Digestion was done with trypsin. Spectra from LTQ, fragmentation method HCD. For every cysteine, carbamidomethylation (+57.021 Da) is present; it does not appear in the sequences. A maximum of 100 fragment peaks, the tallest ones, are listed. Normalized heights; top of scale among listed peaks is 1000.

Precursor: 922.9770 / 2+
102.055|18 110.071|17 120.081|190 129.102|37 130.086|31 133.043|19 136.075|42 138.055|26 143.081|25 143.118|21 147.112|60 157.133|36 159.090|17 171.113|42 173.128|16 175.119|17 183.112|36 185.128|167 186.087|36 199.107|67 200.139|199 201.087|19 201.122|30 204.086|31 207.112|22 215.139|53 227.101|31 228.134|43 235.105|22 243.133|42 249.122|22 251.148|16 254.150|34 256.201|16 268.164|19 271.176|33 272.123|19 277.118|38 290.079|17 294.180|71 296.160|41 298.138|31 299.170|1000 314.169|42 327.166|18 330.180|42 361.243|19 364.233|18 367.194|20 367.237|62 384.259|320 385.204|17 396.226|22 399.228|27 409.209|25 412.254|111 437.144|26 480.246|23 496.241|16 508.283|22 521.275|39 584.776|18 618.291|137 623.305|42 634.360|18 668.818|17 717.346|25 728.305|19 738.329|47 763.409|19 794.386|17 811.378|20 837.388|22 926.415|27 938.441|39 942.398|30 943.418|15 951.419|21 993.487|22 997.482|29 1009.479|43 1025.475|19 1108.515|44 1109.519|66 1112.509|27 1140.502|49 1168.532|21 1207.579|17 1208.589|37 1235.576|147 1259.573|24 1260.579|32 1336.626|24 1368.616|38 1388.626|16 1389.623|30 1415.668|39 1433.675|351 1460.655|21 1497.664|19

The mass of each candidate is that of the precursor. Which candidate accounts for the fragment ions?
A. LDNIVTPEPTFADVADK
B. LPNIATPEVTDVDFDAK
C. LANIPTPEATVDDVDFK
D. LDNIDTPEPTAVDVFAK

Answer C: LANIPTPEATVDDVDFK. b and y ions matched in the spectrum: 1 for A, 7 for B, 17 for C and 1 for D.

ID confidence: strong
Marked peaks: 147.112 = y1, 294.180 = y2, 409.209 = y3, 623.305 = y5, 738.329 = y6, 837.388 = y7, 938.441 = y8, 1009.479 = y9, 1235.576 = y11, 618.291 = y11 2+, 1336.626 = y12, 668.818 = y12 2+, 1433.675 = y13, 717.346 = y13 2+, 185.128 = b2, 299.170 = b3, 412.254 = b4, 129.102 = y1-H2O, 130.086 = y1-NH3, 496.241 = y9-H2O 2+, 1415.668 = y13-H2O, 157.133 = a2, 271.176 = a3, 384.259 = a4, 171.113 = int PT-CO, 173.128 = int TV-CO, 183.112 = int TV-H2O, 186.087 = int AN, 199.107 = int PT, 200.139 = int NI-CO, 201.087 = int EA, 201.122 = int TV, 227.101 = int PE, 228.134 = int NI, 296.160 = int PTP, 298.138 = int PEA, 396.226 = int ANIP, 102.055 = Imm-E, 120.081 = Imm-F